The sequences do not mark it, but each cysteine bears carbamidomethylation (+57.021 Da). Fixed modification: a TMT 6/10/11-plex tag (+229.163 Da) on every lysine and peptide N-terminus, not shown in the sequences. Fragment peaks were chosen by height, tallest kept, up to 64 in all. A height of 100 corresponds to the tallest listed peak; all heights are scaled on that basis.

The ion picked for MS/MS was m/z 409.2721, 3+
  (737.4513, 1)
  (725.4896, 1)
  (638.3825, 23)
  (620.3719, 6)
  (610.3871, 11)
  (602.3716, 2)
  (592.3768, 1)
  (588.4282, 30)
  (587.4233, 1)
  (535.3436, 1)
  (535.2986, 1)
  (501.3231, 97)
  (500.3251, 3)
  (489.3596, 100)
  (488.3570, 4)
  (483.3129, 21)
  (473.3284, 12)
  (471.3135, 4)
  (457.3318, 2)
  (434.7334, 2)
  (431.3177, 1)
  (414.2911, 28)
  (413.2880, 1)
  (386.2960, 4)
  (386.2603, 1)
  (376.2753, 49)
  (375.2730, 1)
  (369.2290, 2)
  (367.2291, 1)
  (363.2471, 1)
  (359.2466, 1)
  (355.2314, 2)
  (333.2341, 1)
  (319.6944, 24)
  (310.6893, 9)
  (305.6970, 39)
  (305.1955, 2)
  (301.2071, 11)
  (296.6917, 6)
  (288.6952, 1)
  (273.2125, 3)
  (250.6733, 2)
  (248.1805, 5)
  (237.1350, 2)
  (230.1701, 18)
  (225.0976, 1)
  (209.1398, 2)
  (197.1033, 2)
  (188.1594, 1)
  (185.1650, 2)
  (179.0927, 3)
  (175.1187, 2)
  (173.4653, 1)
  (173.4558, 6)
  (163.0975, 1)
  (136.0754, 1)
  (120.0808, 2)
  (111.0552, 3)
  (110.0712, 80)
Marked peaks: 110.0712: imm. H | 197.1033: internal SH-CO | 209.1398: internal HV-CO | 225.0976: internal SH | 230.1701: whole tag | 237.1350: internal HV | 273.2125: a1 | 301.2071: b1 | 310.6893: b4-H2O++ | 319.6944: b4++ | 359.2466: y1-NH3 | 363.2471: y4++ | 369.2290: b5++ | 376.2753: y1 | 386.2960: a2 | 414.2911: b2 | 473.3284: a3 | 483.3129: b3-H2O | 489.3596: y2 | 501.3231: b3 | 588.4282: y3 | 610.3871: a4 | 620.3719: b4-H2O | 638.3825: b4 | 725.4896: y4 | 737.4513: b5
Peptide candidates:
1) ALSHVLK (confidence 99%)
Modifications: only the fixed ones
Formula: C51[13C]8H102N12[15N]2O13
Calculated mass: 1224.7960 Da
Mass error: -1.2 ppm
Protein: OTU domain-containing protein 6A (OTUD6A, Q7L8S5)
Organism: Homo sapiens
Neutral mass: 1224.794 Da
Order not fixed by the main ion series: none

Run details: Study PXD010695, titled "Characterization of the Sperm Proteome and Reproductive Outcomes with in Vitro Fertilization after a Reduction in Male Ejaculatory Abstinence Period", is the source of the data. This one is from Homo sapiens. Experimental condition: material: sperm from semen; clinical group: normal. For digestion, trypsin was used. Run on Orbitrap Fusion, fragmented with HCD.